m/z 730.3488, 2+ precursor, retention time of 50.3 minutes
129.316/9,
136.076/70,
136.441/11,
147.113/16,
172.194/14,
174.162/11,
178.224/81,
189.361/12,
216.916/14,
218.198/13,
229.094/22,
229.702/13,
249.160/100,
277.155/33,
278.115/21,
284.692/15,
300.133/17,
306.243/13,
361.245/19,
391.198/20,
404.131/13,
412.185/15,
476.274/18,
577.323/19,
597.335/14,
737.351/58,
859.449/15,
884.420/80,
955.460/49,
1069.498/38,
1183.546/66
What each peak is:
147.11  y1+ +K
361.25  y3+ +TL
476.27  y4+ +D
577.32  y5+ +T
737.35  y6+ +C[+57.0215]
884.42  y7+ +F
955.46  y8+ +A
1069.50  y9+ +N
1183.55  y10+ +N
277.16  b2+ +IY
391.20  b3+ +N
249.16  a2+
229.09  int. NN
278.12  int. YN
300.13  int. NNA
136.08  Y immonium
Top hit: IYNNAFC[+57.0215]TDTLK (99%)
Modifications: carbamidomethylation on C7; Mass error: +1.2 ppm; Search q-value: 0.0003; Protein match: Cilia- and flagella-associated protein 61 N-terminal domain-containing protein (PBANKA_1450400, A0A509ASL6); Protein's organism: Plasmodium berghei

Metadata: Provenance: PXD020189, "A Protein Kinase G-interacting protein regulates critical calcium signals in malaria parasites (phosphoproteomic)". Source organism: Plasmodium berghei ANKA. The study examines how the cGMP-dependent protein kinase PKG controls calcium signals in malaria parasites through its partner protein ICM1. Phosphoproteomic analysis in Plasmodium berghei gametocytes maps a densely phosphorylated ICM1 region whose phosphorylation depends on PKG activity. Protease for the digest: trypsin. Tandem mass spectra were obtained on Orbitrap Fusion Lumos.